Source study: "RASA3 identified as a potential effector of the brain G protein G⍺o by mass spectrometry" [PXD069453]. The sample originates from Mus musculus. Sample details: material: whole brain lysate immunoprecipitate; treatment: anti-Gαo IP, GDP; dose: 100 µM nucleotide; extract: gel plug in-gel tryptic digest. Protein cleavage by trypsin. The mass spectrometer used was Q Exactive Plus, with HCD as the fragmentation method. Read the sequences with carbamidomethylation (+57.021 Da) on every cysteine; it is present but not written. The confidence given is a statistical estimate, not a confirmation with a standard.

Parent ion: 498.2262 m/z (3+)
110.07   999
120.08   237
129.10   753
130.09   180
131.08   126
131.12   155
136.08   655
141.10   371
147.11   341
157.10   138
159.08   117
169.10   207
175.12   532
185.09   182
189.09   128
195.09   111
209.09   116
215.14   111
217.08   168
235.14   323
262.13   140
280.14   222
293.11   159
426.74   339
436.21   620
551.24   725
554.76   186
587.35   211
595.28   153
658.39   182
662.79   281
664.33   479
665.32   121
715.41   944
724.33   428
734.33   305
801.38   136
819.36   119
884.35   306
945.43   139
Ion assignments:
y1 +R: 175.12
y4 +SSS: 436.21
y5 +N(+0.98): 551.24
y6 +L: 664.33
y7 +H: 801.38
y9 +GS: 945.43
y10(2+) +Y: 554.76
y12(2+) +SE: 662.79
b2 +AP: 169.10
a2: 141.10
int(PS-CO): 157.10
int(PS): 185.09
int(SE-CO): 189.09
int(SE): 217.08
int(EY): 293.11
Imm-H: 110.07
Imm-Y: 136.08
Plausible peptides:
1. APSEYGSHLN(+0.98)SSSR	0.99
Mods: deamidation on N10 | Molecular formula: C61H93N19O25 | Monoisotopic mass: 1491.6590 Da | Matched intensity: 50% | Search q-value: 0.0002 | Neutral mass: 1491.657 Da | Residues whose order the peaks leave open: A1-P2, S3-E4, G6-S7